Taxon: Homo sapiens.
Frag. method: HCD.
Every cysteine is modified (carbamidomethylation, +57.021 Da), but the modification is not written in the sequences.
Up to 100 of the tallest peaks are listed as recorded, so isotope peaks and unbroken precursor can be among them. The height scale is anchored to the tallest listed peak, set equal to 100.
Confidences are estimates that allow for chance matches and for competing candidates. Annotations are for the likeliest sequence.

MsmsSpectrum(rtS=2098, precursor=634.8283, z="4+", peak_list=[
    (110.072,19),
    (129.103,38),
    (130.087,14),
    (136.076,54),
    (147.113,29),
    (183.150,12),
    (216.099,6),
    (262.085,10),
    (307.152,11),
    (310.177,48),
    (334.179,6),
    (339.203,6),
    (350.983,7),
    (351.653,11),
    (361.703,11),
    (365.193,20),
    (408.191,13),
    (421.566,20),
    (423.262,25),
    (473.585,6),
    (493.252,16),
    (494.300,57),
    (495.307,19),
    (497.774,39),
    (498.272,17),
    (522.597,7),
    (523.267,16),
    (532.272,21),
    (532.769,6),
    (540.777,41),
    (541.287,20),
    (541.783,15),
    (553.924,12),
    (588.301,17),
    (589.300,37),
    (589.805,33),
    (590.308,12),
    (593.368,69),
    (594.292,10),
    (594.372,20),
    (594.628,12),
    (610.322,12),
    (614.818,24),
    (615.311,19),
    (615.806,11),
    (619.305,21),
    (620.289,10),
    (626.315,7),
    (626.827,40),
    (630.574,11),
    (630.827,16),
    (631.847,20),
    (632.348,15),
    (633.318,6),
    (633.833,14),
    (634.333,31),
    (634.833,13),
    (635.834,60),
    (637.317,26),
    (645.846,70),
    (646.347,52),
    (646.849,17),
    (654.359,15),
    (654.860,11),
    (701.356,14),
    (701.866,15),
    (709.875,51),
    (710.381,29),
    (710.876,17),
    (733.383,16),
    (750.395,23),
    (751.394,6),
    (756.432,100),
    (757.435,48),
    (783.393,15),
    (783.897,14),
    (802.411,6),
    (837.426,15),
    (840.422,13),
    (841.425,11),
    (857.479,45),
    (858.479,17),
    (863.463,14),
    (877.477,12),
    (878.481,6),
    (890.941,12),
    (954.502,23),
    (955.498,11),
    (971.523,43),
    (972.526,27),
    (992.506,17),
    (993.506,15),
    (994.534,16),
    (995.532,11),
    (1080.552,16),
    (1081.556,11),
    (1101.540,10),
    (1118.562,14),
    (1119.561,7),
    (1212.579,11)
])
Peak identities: 756.432 (y6), 645.846 (b12^2+), 593.368 (y5), 494.300 (y4), 136.076 (imm(Y)), 646.347 (b12^2+ isotope), 709.875 (b13^2+), 310.177 (y2), 757.435 (y6 isotope), 857.479 (y7), 971.523 (y8), 540.777 (b10^2+), 129.103 (y1-H2O), 589.300 (b11^2+), 589.805 (b11^2+ isotope), 147.113 (y1), 710.381 (b13^2+ isotope), 972.526 (y8 isotope), 423.262 (y3), 954.502 (y8-NH3), 750.395 (b7), 532.272 (b5-H2O), 619.305 (b6-H2O), 594.372 (y5 isotope), 365.193 (b3), 110.072 (imm(H)), 495.307 (y4 isotope), 646.849 (b12^2+ 2nd isotope), 858.479 (y7 isotope), 710.876 (b13^2+ 2nd isotope), 1080.552 (b10), 630.827 (p-NH3^4+ isotope), 493.252 (b4), 783.393 (b14^2+), 837.426 (b8), 783.897 (b14^2+ isotope), 1118.562 (y9), 130.087 (y1-NH3), 701.356 (b13-NH3^2+), 840.422 (b15^2+), 634.833 (p^4+), 594.628 (b16^3+ isotope), 890.941 (b16^2+), 590.308 (b11^2+ 2nd isotope), 1081.556 (b10 isotope), 955.498 (y8-NH3 isotope), 630.574 (p-NH3^4+), 594.292 (b16^3+), 262.085 (M(ox)N internal), 1101.540 (y9-NH3), 620.289 (b6-NH3), 1119.561 (y9 isotope), 522.597 (b14^3+), 334.179 (YVA internal), 339.203 (PLQ internal), 751.394 (b7 isotope), 473.585 (b13^3+), 216.099 (NT internal)
Peptide matches:
  INHQGSLSKDPLQM(ox)NTYVALYK (confidence 0.99)
Modifications: oxidation on M14
Mass error: +1.9 ppm
Cleavages seen: 16 of 21
Taxon: Homo sapiens
Order not fixed by the main ion series: I1-H3, G5-L7, K9-D10